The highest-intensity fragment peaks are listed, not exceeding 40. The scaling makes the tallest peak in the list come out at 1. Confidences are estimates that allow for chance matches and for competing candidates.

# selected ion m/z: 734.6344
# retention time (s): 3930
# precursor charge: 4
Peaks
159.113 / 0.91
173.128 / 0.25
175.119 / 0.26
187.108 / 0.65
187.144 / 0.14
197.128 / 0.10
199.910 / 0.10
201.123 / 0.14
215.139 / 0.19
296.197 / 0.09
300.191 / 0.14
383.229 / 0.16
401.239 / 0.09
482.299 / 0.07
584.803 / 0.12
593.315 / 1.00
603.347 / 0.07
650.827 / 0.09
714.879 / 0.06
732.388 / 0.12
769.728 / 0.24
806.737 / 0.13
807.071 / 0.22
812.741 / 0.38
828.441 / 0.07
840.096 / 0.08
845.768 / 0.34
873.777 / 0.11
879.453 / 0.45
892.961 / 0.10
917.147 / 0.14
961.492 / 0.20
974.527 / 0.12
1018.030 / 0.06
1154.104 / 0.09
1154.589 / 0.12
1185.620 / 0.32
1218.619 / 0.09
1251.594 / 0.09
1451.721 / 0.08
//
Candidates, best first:
#1 SVITVEGNTLHEVQKDPNGGKETVIDR [very strong]
Modified residues: none
Chemical formula: C124H207N37O45
Calculated mass: 2934.5047 Da
Explained intensity: 88%
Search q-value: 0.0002
From protein: Fatty acid-binding protein, muscle (GEV33_010106, A0A8J6HDJ3)
Residues: 85-111
Taxon: Tenebrio molitor
Order not shown by the fragments: S1-V2, G7-T9, V13-Q14, P17-N18, G19-K21, T23-D26
What each peak is: 159.113 (a2); 173.128 (int(TV-CO)); 175.119 (y1); 187.108 (b2); 187.144 (int(IT-CO)); 197.128 (int(IT-H2O)); 201.123 (int(TV)); 215.139 (int(IT)); 300.191 (b3); 383.229 (b4-H2O); 401.239 (b4); 482.299 (b5-H2O); 584.803 (y11-NH3^2+); 593.315 (y11^2+); 603.347 (y5); 650.827 (y12^2+); 714.879 (y13^2+); 732.388 (y6); 769.728 (y21^3+); 812.741 (y22^3+); 828.441 (y15^2+); 845.768 (y23^3+); 879.453 (y24^3+); 892.961 (y16^2+); 917.147 (y25^3+); 961.492 (y17^2+); 974.527 (y9); 1018.030 (y18^2+); 1154.104 (y21^2+); 1185.620 (y11); 1218.619 (y22^2+)

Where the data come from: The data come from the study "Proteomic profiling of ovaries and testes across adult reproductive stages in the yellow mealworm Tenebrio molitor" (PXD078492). Sampled organism(s): Tenebrio molitor. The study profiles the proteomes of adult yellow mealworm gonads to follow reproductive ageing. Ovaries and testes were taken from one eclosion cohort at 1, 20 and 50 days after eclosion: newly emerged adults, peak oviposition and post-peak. Gonad proteins digested to peptides; EASY-nLC 1200 with C18 trap and 15 cm analytical column, 120-min gradient, Q Exactive HF, data-dependent acquisition. Peptides were generated by digestion with trypsin. Instrument = Q Exactive HF; fragmentation = HCD.